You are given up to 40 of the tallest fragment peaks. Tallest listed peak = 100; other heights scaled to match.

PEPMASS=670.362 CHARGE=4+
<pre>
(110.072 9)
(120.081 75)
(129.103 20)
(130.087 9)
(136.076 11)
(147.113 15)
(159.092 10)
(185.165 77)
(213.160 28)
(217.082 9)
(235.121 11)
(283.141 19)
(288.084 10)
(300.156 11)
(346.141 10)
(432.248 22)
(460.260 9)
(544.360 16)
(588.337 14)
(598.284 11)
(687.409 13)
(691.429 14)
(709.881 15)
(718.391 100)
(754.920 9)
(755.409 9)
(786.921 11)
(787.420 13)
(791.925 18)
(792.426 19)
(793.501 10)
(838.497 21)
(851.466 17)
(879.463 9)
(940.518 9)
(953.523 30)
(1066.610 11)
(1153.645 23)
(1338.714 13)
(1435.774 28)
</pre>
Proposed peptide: EKPHVAFLPSPGM(ox)GHIIPLFEFAK (60%)
Observed mass: 2677.419 Da
Annotation:
110.072  Imm-H
120.081  Imm-F
129.103  y1-H2O
130.087  y1-NH3
147.113  y1
709.881  y12++
754.920  y14-CH4SO++
786.921  y14++
787.420  y14++ isotope
851.466  y7

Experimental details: Proteins were digested with trypsin. Acquired with HCD fragmentation.